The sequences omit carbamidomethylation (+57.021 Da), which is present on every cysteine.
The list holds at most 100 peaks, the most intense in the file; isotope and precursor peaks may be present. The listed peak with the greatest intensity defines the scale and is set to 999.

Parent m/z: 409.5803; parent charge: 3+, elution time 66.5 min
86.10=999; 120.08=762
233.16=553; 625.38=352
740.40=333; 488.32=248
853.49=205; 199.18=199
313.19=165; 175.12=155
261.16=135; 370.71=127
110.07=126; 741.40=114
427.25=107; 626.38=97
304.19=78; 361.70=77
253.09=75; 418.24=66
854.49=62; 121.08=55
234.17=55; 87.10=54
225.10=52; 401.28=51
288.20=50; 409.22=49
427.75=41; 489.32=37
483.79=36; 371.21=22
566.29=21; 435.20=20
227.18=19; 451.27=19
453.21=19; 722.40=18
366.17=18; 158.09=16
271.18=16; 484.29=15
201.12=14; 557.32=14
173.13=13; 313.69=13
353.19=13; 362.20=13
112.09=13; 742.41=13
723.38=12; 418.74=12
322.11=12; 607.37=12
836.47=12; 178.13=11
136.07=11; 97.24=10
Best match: LFIIDHSILR, high, 99%
Modified residues: none
Formula: C58H95N15O14
Calculated mass: 1225.7183 Da
Precursor mass error: +0.6 ppm
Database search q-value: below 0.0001
Explained peaks: 175.12 y1+ +R | 288.20 y2+ +L | 401.28 y3+ +I | 488.32 y4+ +S | 625.38 y5+ +H | 313.19 y5++ | 740.40 y6+ +D | 370.71 y6++ | 853.49 y7+ +I | 427.25 y7++ | 483.79 y8++ +I | 557.32 y9++ +F | 261.16 b2+ +LF | 158.09 y1-NH3+ | 271.18 y2-NH3+ | 607.37 y5-H2O+ | 304.19 y5-H2O++ | 722.40 y6-H2O+ | 723.38 y6-NH3+ | 361.70 y6-H2O++ | 418.24 y7-H2O++ | 233.16 a2+ | 173.13 internal SI-CO | 199.18 internal II-CO | 201.12 internal SI | 225.10 internal HS | 227.18 internal II | 253.09 internal DH | 366.17 internal IDH | 451.27 internal HSIL | 453.21 internal IDHS | 86.10 immonium L/I | 110.07 immonium H | 112.09 immonium R-NH3 | 120.08 immonium F | 87.10 immonium L/I isotope | 121.08 immonium F isotope | 234.17 a2+ isotope | 313.69 y5++ isotope | 371.21 y6++ isotope | 418.74 y7-H2O++ isotope | 427.75 y7++ isotope | 489.32 y4+ isotope | 626.38 y5+ isotope | 741.40 y6+ isotope | 742.41 y6+ 2nd isotope | 854.49 y7+ isotope

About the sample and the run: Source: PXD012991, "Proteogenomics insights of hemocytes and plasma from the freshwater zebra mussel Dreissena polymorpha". The sample derives from Dreissena polymorpha. Digestion was done with trypsin. Data acquired on Q Exactive.